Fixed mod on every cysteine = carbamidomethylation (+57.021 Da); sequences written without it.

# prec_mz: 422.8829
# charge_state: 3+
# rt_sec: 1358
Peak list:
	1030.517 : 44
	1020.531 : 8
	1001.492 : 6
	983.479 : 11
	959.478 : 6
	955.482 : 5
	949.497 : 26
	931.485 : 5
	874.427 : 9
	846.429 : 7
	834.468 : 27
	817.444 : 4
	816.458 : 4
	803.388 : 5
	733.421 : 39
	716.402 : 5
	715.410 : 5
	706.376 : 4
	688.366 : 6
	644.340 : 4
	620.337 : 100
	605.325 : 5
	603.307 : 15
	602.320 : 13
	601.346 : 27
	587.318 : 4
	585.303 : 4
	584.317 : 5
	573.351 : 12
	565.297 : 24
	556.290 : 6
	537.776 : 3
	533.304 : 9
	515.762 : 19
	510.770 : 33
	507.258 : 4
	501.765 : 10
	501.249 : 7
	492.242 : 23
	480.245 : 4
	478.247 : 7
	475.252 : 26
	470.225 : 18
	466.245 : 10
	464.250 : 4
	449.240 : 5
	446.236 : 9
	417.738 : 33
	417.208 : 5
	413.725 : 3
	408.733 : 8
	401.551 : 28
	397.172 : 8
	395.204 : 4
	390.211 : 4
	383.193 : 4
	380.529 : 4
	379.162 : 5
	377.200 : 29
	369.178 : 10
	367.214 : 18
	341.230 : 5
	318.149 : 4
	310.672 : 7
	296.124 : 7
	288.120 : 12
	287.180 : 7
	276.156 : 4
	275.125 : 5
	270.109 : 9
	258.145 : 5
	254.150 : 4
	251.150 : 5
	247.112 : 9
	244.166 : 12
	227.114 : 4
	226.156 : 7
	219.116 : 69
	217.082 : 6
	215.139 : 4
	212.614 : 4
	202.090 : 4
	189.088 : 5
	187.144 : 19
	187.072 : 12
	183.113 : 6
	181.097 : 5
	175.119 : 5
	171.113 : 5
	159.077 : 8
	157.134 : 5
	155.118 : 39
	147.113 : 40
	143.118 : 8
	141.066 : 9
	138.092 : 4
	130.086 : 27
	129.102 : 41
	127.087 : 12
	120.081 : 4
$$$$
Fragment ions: y1 (147.113) | y2 (276.156) | y3 (377.200) | y4 (533.304) | y5 (620.337) | y5²⁺ (310.672) | y6 (733.421) | y6²⁺ (367.214) | y7 (834.468) | y7²⁺ (417.738) | y8 (949.497) | y8²⁺ (475.252) | y9 (1020.531) | y9²⁺ (510.770) | b2 (247.112) | b3 (318.149) | y1-H2O (129.102) | y1-NH3 (130.086) | y2-H2O (258.145) | y5-NH3 (603.307) | y6-H2O (715.410) | y7-H2O (816.458) | y7-NH3 (817.444) | y7-H2O²⁺ (408.733) | y8-H2O (931.485) | y8-H2O²⁺ (466.245) | y9-H2O²⁺ (501.765) | b2-CH4SO (183.113) | b3-CH4SO (254.150) | b4-CH4SO (369.178) | b5-CH4SO (470.225) | a2 (219.116) | p-CH4SO³⁺ (401.551) | p-NH3³⁺ (417.208) | int VA-CO (143.118) | int AD-CO (159.077) | int VA (171.113) | int AD (187.072) | int TI-CO (187.144) | int DT-CO (189.088) | int TI (215.139) | int DT (217.082) | int ADT-H2O (270.109) | int ADT (288.120)
Match: M[Oxidation]VADTISRTEK
Probability correct: 99%
Next best: n/a
Mods: oxidation on M1 | Error: -1.3 ppm | Share of listed intensity explained: 62% | Bond coverage: 9 of 10 | Species: Homo sapiens | Order taken from the database: M1-V2

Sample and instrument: Sample species: Homo sapiens. The peptides come from proteins digested with trypsin. How were the ions fragmented? By HCD.